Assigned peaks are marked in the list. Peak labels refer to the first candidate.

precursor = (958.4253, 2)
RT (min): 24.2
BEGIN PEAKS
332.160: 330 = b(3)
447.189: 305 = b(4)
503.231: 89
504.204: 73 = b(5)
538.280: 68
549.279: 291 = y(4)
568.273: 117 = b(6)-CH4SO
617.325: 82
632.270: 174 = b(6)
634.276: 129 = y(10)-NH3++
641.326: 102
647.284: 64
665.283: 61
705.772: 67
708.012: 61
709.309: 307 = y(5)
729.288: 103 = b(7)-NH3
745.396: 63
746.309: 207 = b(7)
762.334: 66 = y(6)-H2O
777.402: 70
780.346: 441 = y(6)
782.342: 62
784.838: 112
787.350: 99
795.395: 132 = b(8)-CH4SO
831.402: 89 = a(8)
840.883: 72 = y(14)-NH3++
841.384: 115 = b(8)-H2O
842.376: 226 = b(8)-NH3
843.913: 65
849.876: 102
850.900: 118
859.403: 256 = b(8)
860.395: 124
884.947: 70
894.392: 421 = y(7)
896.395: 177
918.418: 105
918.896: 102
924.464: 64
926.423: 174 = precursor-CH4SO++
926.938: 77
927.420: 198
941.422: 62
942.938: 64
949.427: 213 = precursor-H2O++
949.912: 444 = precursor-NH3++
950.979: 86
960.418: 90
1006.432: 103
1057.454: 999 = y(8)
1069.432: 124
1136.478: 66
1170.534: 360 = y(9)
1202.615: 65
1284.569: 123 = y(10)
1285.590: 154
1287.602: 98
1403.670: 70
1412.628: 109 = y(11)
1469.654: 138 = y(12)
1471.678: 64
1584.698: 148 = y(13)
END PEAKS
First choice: M(ox)ALDGQNIYNAC(cam)C(cam)TLR [0.99]
Mods: oxidation on M1, carbamidomethylation on C12 and carbamidomethylation on C13
Elemental formula: C77H126N24O27S3
Calculated mass: 1914.8386 Da
Bond coverage: 10 of 15
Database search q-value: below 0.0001
Source protein: Polypyrimidine tract-binding protein 3 (Ptbp3, Q8BHD7)
Neutral mass: 1914.836 Da
Order not fixed by the main ion series: M1-L3, C13-R16

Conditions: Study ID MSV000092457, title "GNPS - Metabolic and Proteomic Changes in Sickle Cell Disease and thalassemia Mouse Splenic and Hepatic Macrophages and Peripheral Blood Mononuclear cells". Sample origin: Mus musculus. Conditions of this sample: material: spleen macrophages; health: beta-thalassemia; genotype: Hbbth3/+ (heterozygous beta1/beta2 globin deletion). For digestion, trypsin was used. Data were collected on timsTOF Pro 2.